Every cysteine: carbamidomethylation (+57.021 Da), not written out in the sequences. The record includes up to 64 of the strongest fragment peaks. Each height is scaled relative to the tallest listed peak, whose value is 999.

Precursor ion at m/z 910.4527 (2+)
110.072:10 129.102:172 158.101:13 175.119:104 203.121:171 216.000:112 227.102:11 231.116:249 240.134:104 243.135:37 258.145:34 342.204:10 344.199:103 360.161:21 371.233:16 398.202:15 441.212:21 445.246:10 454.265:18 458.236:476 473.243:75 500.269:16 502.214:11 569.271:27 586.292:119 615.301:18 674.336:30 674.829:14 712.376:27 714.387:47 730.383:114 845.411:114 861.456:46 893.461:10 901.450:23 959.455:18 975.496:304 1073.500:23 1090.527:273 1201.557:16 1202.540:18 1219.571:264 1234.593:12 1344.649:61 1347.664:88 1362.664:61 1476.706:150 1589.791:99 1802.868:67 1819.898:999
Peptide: MVIEKEN[+0.9840]NFKQPGER (0.99)
Modifications: deamidation on N7; Chemical formula: C78H126N22O26S; Intensity explained: 89%; Bonds covered: 11 of 14; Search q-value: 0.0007; Protein match: Catalase (LOC100826491, I1HA44); Organism: Brachypodium distachyon; Residues the ladder does not order: M1-V2, P12-E14
Explained peaks: y1 at 175.119 | a2 at 203.121 | b2 at 231.116 | int EK-H2O at 240.134 | int IE at 243.135 | int EK at 258.145 | int VIE at 342.204 | b3 at 344.199 | y4-NH3 at 441.212 | a4 at 445.246 | y4 at 458.236 | b4 at 473.243 | int IEKE at 500.269 | int EKEN[+0.9840] at 502.214 | y5-NH3 at 569.271 | y5 at 586.292 | y11++ at 674.336 | b6-H2O at 712.376 | y6 at 714.387 | b6 at 730.383 | b7 at 845.411 | y7 at 861.456 | prec-H2O++ at 901.450 | b8 at 959.455 | y8 at 975.496 | y9-NH3 at 1073.500 | y9 at 1090.527 | y10-H2O at 1201.557 | y10-NH3 at 1202.540 | y10 at 1219.571 | b11-H2O at 1344.649 | y11 at 1347.664 | b11 at 1362.664 | y12 at 1476.706 | y13 at 1589.791 | prec at 1819.898

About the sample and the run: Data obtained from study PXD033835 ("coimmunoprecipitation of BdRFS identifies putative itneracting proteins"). Organism: Brachypodium distachyon. Sample details: material: leaf; health: healthy; extract: co-immunoprecipitation eluate, in-gel trypsin digest. The digesting enzyme was trypsin. Instrument | Q Exactive HF. Fragment peaks have been charge-reduced to 1+ wherever their charge could be determined.